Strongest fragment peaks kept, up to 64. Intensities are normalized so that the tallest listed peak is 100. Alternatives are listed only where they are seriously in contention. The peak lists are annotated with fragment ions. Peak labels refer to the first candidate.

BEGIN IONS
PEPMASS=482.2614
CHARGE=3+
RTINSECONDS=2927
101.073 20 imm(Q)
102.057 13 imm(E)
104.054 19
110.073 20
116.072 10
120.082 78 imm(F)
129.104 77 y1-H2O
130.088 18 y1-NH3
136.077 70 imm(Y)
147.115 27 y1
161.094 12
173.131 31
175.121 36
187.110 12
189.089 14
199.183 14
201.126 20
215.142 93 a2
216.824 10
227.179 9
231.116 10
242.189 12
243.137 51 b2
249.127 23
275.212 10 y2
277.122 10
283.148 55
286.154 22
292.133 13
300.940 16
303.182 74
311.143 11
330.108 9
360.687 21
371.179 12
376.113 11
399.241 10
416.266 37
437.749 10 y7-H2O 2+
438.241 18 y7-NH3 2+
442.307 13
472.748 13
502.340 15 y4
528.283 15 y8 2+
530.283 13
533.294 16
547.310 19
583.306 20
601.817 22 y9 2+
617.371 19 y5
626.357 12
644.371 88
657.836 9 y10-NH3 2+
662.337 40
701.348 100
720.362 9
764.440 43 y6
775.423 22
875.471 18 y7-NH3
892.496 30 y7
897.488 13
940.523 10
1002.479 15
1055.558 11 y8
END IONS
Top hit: LEFYQFDNLKK [0.99]
Modifications: none; Formula: C69H101N15O19; Theoretical neutral mass: 1443.7398 Da; Mass error: +15.6 ppm; Share of listed intensity explained: 41%; Bonds covered: 8 of 10; Protein: Type III restriction-modification system DNA endonuclease res (hsdR, A0A1Z5AXF8); Organism: Carnobacterium maltaromaticum; Observed mass: 1443.762 Da; Order not shown by the fragments: L1-E2, N8-L9

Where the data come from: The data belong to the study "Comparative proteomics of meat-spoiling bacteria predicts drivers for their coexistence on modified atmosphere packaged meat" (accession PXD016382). Sample details: material: bacterial cells; medium: meat simulation medium; time: exponential growth phase. The protease here was trypsin. The instrument in this experiment was Q Exactive HF-X; ions were fragmented by HCD.